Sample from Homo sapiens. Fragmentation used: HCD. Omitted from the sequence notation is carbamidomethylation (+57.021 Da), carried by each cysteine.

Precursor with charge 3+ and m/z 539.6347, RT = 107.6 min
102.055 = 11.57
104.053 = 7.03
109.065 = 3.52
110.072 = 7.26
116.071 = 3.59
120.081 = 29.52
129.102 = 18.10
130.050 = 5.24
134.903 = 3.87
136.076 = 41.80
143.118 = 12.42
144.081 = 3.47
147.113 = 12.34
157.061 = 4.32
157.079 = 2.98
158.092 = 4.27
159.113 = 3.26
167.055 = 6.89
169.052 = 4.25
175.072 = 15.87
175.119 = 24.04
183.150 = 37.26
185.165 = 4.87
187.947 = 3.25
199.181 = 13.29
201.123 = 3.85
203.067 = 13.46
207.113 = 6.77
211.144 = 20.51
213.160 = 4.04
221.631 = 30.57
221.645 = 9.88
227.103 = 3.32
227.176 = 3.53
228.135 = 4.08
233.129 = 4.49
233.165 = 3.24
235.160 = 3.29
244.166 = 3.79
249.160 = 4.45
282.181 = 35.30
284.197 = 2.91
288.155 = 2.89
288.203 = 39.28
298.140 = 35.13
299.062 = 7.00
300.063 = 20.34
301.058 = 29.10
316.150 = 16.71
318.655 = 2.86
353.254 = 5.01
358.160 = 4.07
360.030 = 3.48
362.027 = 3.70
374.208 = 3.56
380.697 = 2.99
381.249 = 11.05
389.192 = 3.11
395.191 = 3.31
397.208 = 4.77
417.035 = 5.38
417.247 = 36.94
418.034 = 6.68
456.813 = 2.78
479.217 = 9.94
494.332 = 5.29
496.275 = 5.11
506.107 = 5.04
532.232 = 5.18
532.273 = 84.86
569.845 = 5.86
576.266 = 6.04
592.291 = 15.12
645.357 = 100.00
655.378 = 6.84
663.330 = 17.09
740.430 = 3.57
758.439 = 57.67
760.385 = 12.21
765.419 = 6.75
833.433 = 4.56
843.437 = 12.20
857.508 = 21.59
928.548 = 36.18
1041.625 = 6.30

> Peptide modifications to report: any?
The answer is no.

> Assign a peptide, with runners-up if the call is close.
  DSLYPIAVLIDELR - near certain

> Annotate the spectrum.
{"175.119": "y1", "288.203": "y2", "417.247": "y3", "532.273": "y4", "645.357": "y5", "758.439": "y6", "857.508": "y7", "928.548": "y8", "1041.625": "y9", "569.845": "y10(2+)", "203.067": "b2", "316.150": "b3", "479.217": "b4", "576.266": "b5", "760.385": "b7", "158.092": "y1-NH3", "740.430": "y6-H2O", "298.140": "b3-H2O", "175.072": "a2", "288.155": "a3", "183.150": "internal PI-CO", "185.165": "internal VL-CO", "199.181": "internal LI-CO", "201.123": "internal SL", "211.144": "internal PI", "213.160": "internal VL", "227.176": "internal LI", "282.181": "internal PIA", "284.197": "internal IAV", "358.160": "internal IDE", "374.208": "internal LYP", "381.249": "internal PIAV", "494.332": "internal PIAVL", "102.055": "immonium E", "136.076": "immonium Y"}